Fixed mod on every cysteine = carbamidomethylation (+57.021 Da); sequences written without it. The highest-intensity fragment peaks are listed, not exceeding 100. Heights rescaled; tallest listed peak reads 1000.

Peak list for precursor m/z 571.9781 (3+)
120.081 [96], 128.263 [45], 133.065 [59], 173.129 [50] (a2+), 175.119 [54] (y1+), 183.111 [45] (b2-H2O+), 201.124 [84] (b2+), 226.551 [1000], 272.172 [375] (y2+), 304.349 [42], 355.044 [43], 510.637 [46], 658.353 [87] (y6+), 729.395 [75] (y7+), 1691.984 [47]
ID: LSPTLQTMIAAISDPR, 0.90
Modifications: none
Precursor error: -0.4 ppm
Intensity explained: 36%
Cleavages seen: 5 of 15
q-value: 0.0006
Protein match: Mitochondrial distribution and morphology protein 10 (MDM10, S8FWX5)
Residues: 145-160
Observed mass: 1712.912 Da
Order not shown by the fragments: L1-S2, P3-I9, A11-D14

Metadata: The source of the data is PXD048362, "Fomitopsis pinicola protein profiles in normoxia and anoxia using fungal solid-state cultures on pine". The biological source of the sample is Fomitopsis pinicola. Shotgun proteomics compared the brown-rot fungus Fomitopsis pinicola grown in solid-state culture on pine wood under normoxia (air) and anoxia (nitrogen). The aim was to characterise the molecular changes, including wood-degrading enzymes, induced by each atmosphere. Digestion: trypsin. Analysis was carried out on Orbitrap Exploris 480.